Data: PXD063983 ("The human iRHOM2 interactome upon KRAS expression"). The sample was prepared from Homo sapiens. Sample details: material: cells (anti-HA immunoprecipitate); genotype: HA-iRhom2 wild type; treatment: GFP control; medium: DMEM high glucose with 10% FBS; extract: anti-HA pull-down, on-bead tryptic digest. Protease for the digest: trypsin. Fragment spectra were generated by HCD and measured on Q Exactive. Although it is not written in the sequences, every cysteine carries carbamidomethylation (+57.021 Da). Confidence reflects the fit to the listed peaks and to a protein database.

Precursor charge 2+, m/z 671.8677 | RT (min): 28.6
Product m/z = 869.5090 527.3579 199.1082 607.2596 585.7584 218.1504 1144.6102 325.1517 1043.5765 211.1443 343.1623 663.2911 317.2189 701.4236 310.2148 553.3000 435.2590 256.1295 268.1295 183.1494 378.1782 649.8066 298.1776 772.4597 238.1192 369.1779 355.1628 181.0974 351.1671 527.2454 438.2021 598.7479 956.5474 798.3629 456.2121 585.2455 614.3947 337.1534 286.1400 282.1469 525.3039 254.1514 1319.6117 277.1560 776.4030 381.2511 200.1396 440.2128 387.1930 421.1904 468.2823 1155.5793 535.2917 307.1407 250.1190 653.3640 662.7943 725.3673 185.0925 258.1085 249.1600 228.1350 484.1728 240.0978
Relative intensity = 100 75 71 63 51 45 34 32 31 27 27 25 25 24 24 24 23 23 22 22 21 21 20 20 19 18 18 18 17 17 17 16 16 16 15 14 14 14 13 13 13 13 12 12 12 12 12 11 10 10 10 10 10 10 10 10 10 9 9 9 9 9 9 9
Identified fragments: 869.5090: y9+ | 527.3579: y5+ | 199.1082: b2+ | 218.1504: y2+ | 1144.6102: y12+ | 1043.5765: y11+ | 211.1443: internal-PL | 343.1623: internal-SSPA | 317.2189: y3+ | 701.4236: y7+ | 310.2148: internal-PLV | 553.3000: internal-PASSPL | 435.2590: y9++ | 256.1295: internal-SPA | 268.1295: internal-PTS-H2O | 183.1494: internal-PL-CO | 298.1776: internal-SPL | 772.4597: y8+ | 238.1192: internal-SPA-H2O | 369.1779: b4-H2O+ | 181.0974: b2-H2O+ | 956.5474: y10+ | 798.3629: b9-H2O+ | 456.2121: b5-H2O+ | 614.3947: y6+ | 286.1400: internal-PTS | 282.1469: b3-H2O+ | 381.2511: internal-PLVA | 200.1396: y2-H2O+ | 440.2128: internal-PASSP | 387.1930: b4+ | 185.0925: internal-SP
Candidates, best first: {"TPTSSPASSPLVAK": "almost certain, 99%"}
Chemical formula: C58H99N15O21
Monoisotopic mass: 1341.7140 Da
Mass error: +5.1 ppm
Share of listed intensity explained: 61%
Bonds covered: 10 of 13
Protein: Ribosomal RNA processing protein 1 homolog B (RRP1B, Q14684)
Neutral mass: 1341.721 Da